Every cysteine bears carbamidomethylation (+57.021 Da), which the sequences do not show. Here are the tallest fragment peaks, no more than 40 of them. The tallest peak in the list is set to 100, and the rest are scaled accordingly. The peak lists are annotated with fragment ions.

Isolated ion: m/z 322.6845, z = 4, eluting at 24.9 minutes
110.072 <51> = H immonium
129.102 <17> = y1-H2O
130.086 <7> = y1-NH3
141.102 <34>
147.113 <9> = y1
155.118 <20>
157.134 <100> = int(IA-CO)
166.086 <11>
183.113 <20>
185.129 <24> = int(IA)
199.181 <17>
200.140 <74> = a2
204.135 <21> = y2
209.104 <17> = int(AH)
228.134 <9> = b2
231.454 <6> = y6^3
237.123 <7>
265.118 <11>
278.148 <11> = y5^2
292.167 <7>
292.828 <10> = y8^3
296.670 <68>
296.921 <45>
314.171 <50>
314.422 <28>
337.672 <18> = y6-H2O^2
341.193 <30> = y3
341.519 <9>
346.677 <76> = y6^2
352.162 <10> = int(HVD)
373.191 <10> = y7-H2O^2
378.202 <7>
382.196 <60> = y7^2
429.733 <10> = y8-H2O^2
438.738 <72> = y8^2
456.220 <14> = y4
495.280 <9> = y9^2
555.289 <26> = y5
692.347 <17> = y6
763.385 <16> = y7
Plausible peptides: {"NIAIIAHVDHGK": "99%"}
Modifications: none
Theoretical neutral mass: 1286.7095 Da
Precursor mass error: -0.5 ppm
Intensity explained: 68%
From protein: Large ribosomal subunit assembly factor BipA (typA, Q0K9D1)
Position in protein: 7-18
Measured neutral mass: 1286.709 Da

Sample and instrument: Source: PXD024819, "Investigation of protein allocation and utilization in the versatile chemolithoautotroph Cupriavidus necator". The sample material stems from Cupriavidus necator H16. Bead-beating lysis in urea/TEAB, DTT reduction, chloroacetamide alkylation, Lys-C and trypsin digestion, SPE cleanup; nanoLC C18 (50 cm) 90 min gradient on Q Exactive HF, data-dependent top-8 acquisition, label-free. Sample details: strain: H16 (DSM 428); genome: GCA_000009285.2; material: whole cells; setting: chemostat steady state; medium: minimal medium, ammonium limitation (fructose carbon source); dilution rate: 0.25 per hour. The protease here was trypsin. Instrument: Q Exactive HF, HCD.